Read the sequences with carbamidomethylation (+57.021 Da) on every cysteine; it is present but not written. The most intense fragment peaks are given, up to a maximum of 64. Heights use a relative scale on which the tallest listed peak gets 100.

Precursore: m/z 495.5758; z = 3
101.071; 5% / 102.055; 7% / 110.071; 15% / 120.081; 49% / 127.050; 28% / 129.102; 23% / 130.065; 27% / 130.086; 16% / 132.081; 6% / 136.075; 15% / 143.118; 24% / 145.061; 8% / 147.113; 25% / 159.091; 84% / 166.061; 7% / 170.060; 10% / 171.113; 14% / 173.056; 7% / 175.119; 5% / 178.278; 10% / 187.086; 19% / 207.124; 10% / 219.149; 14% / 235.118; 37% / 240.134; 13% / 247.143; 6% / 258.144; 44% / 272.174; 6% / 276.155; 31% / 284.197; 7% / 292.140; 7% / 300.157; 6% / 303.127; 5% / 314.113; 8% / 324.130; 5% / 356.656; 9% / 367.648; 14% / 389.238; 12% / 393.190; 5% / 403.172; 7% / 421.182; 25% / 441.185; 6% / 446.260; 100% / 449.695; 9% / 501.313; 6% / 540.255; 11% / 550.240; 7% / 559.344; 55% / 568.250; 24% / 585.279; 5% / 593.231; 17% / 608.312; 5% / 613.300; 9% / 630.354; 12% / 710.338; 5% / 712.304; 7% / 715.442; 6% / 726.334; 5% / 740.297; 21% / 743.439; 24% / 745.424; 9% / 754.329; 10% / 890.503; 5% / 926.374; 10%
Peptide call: GDPHGEFWLGLEK, 99%
Modified residues: none
Molecular formula: C69H97N17O20
Theoretical neutral mass: 1483.7096 Da
Protein: Angiopoietin-related protein 4 (ANGPTL4, Q9BY76)
Location: 249-261
Protein's organism: Homo sapiens
Precursor neutral mass: 1483.706 Da
Peptide ends: one end was not made by the enzyme
Order not shown by the fragments: G1-D2, H4-E6
Peak assignments: imm E = 102.055 | imm H = 110.071 | imm F = 120.081 | y1-H2O = 129.102 | y1-NH3 = 130.086 | int. LG-CO = 143.118 | a2 = 145.061 | y1 = 147.113 | imm W = 159.091 | int. LG = 171.113 | b2 = 173.056 | int. PH-CO = 207.124 | int. PH = 235.118 | y2-H2O = 258.144 | y2 = 276.155 | int. LGL = 284.197 | int. PHG = 292.140 | int. GLE = 300.157 | int. HGE = 324.130 | y3 = 389.238 | int. PHGE = 421.182 | y4 = 446.260 | y5 = 559.344 | int. PHGEF = 568.250 | b6 = 593.231 | y10^2 = 608.312 | a7 = 712.304 | b7 = 740.297 | y6 = 745.424 | int. PHGEFW = 754.329 | b8 = 926.374

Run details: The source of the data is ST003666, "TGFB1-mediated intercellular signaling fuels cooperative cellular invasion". The sample derives from Homo sapiens. Conditioned media from leader and follower cultures; label-free LC-MS/MS proteomics on Orbitrap Fusion Lumos, searched against human UniProtKB/Swiss-Prot. Sample details: material: conditioned medium; strain: follower subpopulation. Cleavage enzyme: trypsin. Measured on Thermo Orbitrap Fusion Lumos Tribrid (HCD).